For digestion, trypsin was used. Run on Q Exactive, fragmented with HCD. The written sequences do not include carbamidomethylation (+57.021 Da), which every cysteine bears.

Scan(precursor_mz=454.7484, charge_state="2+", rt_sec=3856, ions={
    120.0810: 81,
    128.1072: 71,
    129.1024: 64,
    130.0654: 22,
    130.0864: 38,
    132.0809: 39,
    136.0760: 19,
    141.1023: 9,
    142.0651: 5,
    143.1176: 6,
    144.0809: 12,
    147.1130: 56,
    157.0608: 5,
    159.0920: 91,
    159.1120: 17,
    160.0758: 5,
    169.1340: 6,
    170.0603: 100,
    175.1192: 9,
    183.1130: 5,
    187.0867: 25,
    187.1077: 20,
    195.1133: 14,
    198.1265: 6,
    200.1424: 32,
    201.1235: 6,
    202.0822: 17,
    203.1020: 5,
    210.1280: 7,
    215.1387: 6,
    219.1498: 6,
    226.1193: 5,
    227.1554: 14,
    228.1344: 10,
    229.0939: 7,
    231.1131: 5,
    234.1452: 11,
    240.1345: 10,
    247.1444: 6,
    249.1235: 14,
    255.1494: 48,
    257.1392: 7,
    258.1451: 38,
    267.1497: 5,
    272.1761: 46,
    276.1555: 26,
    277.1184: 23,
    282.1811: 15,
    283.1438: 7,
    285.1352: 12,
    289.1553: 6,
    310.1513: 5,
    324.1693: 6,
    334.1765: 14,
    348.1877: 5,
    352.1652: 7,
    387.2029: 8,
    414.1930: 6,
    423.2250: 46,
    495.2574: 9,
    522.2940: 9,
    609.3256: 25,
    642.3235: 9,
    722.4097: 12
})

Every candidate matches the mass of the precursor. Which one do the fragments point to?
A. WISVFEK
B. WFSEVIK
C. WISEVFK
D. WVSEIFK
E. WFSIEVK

Answer: A
The b and y ions that match come to 7 for A, 2 for B, 5 for C, 2 for D and 2 for E.

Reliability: secure
Ion assignments:
159.0920  imm W
120.0810  imm F
129.1024  y1-H2O+
147.1130  y1+
423.2250  y3+
272.1761  a2+
258.1451  y2-H2O+
130.0864  y1-NH3+
276.1555  y2+
609.3256  y5+
334.1765  internal SVF
722.4097  y6+
522.2940  y4+
387.2029  b3+